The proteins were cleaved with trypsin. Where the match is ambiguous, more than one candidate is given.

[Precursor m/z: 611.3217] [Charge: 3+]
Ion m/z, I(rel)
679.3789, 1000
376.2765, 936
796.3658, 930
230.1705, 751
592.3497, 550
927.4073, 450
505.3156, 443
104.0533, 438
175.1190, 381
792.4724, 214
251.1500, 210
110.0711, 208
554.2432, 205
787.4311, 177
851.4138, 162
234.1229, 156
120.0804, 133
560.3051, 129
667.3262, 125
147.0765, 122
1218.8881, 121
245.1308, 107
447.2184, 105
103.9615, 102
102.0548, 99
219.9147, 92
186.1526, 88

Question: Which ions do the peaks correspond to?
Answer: 376.28 -> y1 +K[TMT6plex], 505.32 -> y2 +E, 592.35 -> y3 +S, 679.38 -> y4 +S, 792.47 -> y5 +L, 251.15 -> b2 +LH, 554.24 -> b5 +GDM, 667.33 -> b6 +L, 796.37 -> b7 +E, 927.41 -> b8 +M, 851.41 -> y13-NH3^2+, 245.13 -> int(ML), 102.05 -> immonium E, 104.05 -> immonium M, 110.07 -> immonium H, 230.17 -> cleaved tag

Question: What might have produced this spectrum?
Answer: {"LHGDMLEMILSSEK[TMT6plex]": "confident, 99%"}

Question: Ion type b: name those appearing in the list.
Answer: b2, b5, b6, b7 and b8.

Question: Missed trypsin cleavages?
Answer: No site was missed.